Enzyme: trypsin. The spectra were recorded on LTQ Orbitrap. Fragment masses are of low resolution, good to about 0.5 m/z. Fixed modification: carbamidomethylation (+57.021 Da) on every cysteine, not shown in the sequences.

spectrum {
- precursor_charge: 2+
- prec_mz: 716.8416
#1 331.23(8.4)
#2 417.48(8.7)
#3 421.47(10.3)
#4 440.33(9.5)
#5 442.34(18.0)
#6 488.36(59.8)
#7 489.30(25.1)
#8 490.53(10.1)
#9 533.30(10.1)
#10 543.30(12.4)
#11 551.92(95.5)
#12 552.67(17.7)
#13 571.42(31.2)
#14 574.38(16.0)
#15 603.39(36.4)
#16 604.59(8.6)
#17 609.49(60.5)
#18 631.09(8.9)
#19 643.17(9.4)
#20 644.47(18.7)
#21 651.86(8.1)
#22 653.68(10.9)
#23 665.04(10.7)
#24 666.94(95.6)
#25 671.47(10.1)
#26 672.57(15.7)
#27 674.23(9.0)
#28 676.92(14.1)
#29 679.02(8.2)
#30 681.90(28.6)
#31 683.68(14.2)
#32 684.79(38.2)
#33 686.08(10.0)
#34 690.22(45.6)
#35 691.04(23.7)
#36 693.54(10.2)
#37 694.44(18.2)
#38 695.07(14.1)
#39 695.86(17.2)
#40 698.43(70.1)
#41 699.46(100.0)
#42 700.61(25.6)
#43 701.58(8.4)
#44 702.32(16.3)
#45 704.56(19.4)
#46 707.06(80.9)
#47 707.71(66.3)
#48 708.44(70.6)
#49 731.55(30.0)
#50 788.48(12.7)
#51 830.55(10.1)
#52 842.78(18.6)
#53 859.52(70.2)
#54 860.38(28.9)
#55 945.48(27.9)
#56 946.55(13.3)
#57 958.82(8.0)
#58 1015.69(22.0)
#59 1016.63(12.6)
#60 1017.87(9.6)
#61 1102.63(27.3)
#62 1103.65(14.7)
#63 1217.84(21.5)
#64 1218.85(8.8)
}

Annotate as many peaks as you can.
mz,ion
417.48,y_4+
488.36,y_5+
603.39,y_6+
731.55,y_7+
859.52,y_8+
1015.69,y_10+
1102.63,y_11+
551.92,y_11++
609.49,y_12++
331.23,b_3+
574.38,b_6+
702.32,b_7+
830.55,b_8+
945.48,b_9+
707.71,parent-H2O++
489.30,y_5+ M+1
604.59,y_6+ M+1
860.38,y_8+ M+1
946.55,b_9+ M+1
1016.63,y_10+ M+1
1103.65,y_11+ M+1

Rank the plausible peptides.
SQDSGVQQDAGGKR
How sure: almost certain, 99%

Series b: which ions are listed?
b3, b6, b7, b8 and b9.

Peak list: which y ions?
y4, y5, y6, y7, y8, y10, y11 and y12.

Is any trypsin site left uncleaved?
1, after K13.

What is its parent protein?
Little elongation complex subunit 1 (Ice1, E9Q286), residues 1788 to 1801.